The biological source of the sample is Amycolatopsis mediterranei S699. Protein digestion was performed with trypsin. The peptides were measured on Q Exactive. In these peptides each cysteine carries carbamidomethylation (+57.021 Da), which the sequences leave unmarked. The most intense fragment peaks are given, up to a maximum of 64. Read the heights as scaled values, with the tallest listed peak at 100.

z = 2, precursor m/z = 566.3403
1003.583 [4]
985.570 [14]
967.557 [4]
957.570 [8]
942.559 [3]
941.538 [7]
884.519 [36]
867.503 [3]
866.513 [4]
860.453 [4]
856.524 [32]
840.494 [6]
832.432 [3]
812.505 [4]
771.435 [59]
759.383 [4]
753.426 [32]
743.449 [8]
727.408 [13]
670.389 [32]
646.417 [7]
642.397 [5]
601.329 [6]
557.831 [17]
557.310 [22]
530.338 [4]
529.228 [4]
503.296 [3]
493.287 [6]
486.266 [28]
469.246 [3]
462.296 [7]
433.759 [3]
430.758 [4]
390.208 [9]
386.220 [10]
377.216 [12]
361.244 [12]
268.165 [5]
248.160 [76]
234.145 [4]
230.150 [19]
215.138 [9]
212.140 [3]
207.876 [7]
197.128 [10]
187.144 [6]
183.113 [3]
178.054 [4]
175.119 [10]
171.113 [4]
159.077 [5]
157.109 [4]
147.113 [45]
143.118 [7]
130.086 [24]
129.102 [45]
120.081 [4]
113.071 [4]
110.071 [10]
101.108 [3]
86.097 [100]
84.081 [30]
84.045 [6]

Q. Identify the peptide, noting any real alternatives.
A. RTLDALTITK [0.99]

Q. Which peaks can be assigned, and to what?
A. Imm-K-NH3 84.081, Imm-L/I 86.097, Imm-K 101.108, y1-H2O 129.102, y1-NH3 130.086, y1 147.113, int. TL-CO 187.144, int. TL-H2O 197.128, int. TL 215.138, y2-H2O 230.150, y2 248.160, y3 361.244, b7-H2O++ 377.216, b7++ 386.220, b8-H2O++ 433.759, y4 462.296, b4 486.266, b9++ 493.287, precursor-NH3++ 557.831, a6 642.397, y6 646.417, b6 670.389, b7-H2O 753.426, b7 771.435, a8 856.524, b8-H2O 866.513, b8 884.519, a9 957.570, b9-H2O 967.557, b9 985.570

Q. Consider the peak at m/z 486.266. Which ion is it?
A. Ion: b4. m/z: 486.266. Corresponds to the first 4 residues (RTLD), charge 1+.